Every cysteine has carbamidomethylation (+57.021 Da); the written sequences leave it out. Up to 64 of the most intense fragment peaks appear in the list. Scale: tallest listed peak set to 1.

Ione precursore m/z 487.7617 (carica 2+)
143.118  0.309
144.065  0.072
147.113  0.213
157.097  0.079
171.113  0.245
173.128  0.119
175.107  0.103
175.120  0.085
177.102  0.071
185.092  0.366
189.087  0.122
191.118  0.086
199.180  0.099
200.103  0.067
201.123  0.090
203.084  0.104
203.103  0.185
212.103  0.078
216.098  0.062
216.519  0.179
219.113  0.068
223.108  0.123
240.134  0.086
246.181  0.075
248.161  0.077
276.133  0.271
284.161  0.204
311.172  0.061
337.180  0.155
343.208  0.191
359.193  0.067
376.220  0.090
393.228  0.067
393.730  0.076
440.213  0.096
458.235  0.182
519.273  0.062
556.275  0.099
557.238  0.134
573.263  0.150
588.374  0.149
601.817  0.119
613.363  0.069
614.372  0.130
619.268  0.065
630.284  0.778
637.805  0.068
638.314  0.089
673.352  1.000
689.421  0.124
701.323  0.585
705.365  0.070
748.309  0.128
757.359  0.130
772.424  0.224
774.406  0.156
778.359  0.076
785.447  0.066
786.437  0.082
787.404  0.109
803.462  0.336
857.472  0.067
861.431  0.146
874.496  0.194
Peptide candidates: {"TTVPNVESK": 0.90}
PTMs: none
Elemental formula: C41H71N11O16
Calculated monoisotopic mass: 973.5080 Da
Precursor error: +0.8 ppm
Explained intensity: 26%
Bonds covered: 3 of 8
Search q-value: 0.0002
Source protein: THO complex subunit 2 (THOC2, F1N153)
Position in protein: 1344-1352
Precursor neutral mass: 973.509 Da
Residues the ladder does not order: P4-S8
Peak annotations:
mz,ion
147.11,y1
175.11,a2
185.09,b2-H2O
203.10,b2
284.16,b3-H2O
311.17,int(VPN)
337.18,y6++
440.21,int(PNVE)
673.35,y6
772.42,y7
Likely also present: VANTVIQTK, charge 2, m/z 487.29; its peaks: b2 171.11, y2 248.16, y3 376.22, y5 588.37, y6 689.42, y7 803.46, y8 874.50

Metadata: The sample originates from Bos taurus. Recorded for this sample: material: testes parenchyma. Proteins were digested with trypsin. Run on Q Exactive, fragmented with HCD.